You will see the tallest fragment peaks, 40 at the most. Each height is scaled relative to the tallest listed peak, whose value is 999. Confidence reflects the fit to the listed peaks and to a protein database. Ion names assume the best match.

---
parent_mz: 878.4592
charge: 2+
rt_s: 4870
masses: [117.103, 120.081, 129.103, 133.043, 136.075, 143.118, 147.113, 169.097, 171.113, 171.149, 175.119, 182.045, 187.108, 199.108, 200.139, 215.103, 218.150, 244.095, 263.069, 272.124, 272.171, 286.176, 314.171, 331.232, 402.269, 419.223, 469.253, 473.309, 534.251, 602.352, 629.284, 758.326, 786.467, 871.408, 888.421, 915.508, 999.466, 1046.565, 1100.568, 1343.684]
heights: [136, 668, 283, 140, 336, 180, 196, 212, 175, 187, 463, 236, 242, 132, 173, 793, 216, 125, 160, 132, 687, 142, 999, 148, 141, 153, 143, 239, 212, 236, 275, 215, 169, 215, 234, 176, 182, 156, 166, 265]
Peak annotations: 147.11 y1+ +K; 218.15 y2+ +A; 331.23 y3+ +I; 402.27 y4+ +A; 473.31 y5+ +A; 602.35 y6+ +E; 786.47 y8+ +AI; 915.51 y9+ +E; 1343.68 y14+; 215.10 b2+ +VD; 314.17 b3+ +V; 129.10 y1-H2O+; 200.14 y2-H2O+; 187.11 a2+; 286.18 a3+; 244.10 internal N[Deamidated]GA; 272.12 internal VN[Deamidated]G
Peptide matches:
- VDVVN[Deamidated]GANAEAIEAAIAK, 90%
- VDVVNGAN[Deamidated]AEAIEAAIAK, 5%
Positional isomers that this scan does not fully resolve.
PTMs: deamidation on N5; Formula: C75H126N20O28; Monoisotopic mass: 1754.9050 Da; Backbone bonds with an ion: 11 of 17; From protein: Thioredoxin domain-containing protein (PTTT1_LOCUS14042, A0A8J9X0Y8); Position in protein: 153-170; Taxon: Phaeodactylum tricornutum; Measured neutral mass: 1754.904 Da; Order taken from the database: V1-D2, N5-A9, A11-I12

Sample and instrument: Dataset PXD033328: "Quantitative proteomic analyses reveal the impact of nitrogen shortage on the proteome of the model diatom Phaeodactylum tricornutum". Biological source: Phaeodactylum tricornutum. Sample details: strain: Pt1 CCMP2561; material: cells; time: 7 days. Proteolysis was carried out with trypsin. Acquired on Q Exactive HF with HCD.